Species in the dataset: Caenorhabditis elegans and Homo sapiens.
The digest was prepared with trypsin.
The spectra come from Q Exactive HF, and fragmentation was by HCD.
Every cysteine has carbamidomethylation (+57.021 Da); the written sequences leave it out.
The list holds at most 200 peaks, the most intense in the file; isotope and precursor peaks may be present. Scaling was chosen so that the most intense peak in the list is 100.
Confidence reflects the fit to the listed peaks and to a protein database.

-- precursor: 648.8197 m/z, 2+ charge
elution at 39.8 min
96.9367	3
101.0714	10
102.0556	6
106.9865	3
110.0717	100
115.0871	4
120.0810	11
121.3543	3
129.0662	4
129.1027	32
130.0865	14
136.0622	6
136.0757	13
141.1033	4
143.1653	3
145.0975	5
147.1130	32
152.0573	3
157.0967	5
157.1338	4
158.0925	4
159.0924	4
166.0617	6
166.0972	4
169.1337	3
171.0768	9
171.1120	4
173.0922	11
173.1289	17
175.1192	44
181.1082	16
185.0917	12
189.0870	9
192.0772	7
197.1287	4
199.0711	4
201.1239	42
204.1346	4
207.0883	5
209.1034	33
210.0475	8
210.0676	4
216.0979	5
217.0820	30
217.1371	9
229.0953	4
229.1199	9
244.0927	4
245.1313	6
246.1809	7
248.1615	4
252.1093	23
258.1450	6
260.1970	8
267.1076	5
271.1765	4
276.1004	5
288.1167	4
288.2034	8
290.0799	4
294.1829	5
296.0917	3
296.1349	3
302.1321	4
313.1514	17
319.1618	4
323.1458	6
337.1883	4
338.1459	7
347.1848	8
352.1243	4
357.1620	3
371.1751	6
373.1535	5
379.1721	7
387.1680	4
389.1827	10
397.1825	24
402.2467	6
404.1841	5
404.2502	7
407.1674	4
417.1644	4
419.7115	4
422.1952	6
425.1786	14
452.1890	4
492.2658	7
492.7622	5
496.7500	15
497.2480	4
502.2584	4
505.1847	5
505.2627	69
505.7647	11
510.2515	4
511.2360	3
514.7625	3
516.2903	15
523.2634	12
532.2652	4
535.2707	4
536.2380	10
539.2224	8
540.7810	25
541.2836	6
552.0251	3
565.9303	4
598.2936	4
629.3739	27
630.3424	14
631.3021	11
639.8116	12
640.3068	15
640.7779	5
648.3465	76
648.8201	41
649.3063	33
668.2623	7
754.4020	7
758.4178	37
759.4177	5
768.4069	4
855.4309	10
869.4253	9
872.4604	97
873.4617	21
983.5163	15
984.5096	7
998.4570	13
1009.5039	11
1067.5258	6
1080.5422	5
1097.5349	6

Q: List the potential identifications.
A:
- TDAHNELNNLR, 0.99

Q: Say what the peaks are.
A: imm H 110.07; y7 872.46; y8^2 505.26; y1 175.12; prec^2 648.82; y6 758.42; internal AH 209.10; b2 217.08; y5 629.37; y9^2 540.78; a4 397.18; internal HN 252.11; y7 13C 873.46; internal AH-CO 181.11; y4 516.29; prec-NH3^2 640.31; y8-NH3^2 496.75; b4 425.18; prec-H2O^2 639.81; y8^2 13C 505.76; y7-NH3 855.43; a2 189.09; b5 539.22; y2 288.20; b6 668.26; y9^2 13C 541.28; y3 402.25; imm E 102.06; internal AHN 323.15; internal NE-CO 216.10; y6 13C 759.42; b4-H2O 407.17; internal AHNE 452.19; internal NE 244.09; y9-NH3^2 532.27; y2-NH3 271.18; y8-NH3^2 13C 497.25; b2-H2O 199.07; y10^2 598.29; internal NN 229.10; b3 288.12; y1-NH3 158.09

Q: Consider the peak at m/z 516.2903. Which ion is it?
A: The peak at m/z 516.2903 is the ion y4, which here means the last 4 residues (NNLR), charge 1+.

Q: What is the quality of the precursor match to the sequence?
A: That is an error of +2.3 ppm, since the calculated m/z is 648.8182.